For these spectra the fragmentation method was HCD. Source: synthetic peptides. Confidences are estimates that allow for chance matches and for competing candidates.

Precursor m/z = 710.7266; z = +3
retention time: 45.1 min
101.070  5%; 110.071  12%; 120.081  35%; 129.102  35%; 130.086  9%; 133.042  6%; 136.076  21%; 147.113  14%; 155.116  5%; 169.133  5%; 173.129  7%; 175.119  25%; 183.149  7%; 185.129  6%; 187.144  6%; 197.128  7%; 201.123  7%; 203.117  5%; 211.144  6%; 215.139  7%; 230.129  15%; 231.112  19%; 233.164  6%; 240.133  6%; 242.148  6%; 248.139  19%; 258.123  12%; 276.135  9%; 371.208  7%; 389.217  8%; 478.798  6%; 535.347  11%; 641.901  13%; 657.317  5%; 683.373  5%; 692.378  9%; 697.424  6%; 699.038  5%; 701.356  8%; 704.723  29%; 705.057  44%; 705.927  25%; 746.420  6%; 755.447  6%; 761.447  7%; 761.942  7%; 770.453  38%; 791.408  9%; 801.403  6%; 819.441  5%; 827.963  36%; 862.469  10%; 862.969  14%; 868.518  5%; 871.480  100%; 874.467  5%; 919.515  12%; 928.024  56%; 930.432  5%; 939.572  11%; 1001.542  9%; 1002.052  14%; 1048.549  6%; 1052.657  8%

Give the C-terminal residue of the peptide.
Arginine, R.

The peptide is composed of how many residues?
18 residues long.

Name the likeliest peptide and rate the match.
QFLSDEQNVLALRTIQVR (firm, 99%)

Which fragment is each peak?
ion	m/z
a1	101.070
F immonium	120.081
LS-CO internal	173.129
y1	175.119
LA internal	185.129
TI-CO internal	187.144
TI-H2O internal	197.128
LS internal	201.123
TI internal	215.139
IQ internal	242.148
a2	248.139
b2-H2O	258.123
b2	276.135
b3-H2O	371.208
b3	389.217
y8(2+)	478.798
y9(2+)	535.347
y11(2+)	641.901
y12-NH3(2+)	697.424
precursor-H2O(3+)	704.723
precursor-NH3(3+)	705.057
y12(2+)	705.927
y6-NH3	755.447
y13-H2O(2+)	761.447
y13-NH3(2+)	761.942
y13(2+)	770.453
y14-NH3(2+)	819.441
y14(2+)	827.963
y15-H2O(2+)	862.469
y15-NH3(2+)	862.969
y15(2+)	871.480
y16-NH3(2+)	919.515
y16(2+)	928.024
y8-NH3	939.572
y17(2+)	1001.542
y17(2+)+i	1002.052
y9-NH3	1052.657

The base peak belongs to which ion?
At m/z 871.480 the ion is y15(2+), which denotes the last 15 residues (SDEQNVLALRTIQVR), charge 2+.

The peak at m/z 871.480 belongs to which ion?
The peak at m/z 871.480 is y15(2+): the last 15 residues (SDEQNVLALRTIQVR), charge 2+.

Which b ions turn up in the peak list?
b2 and b3.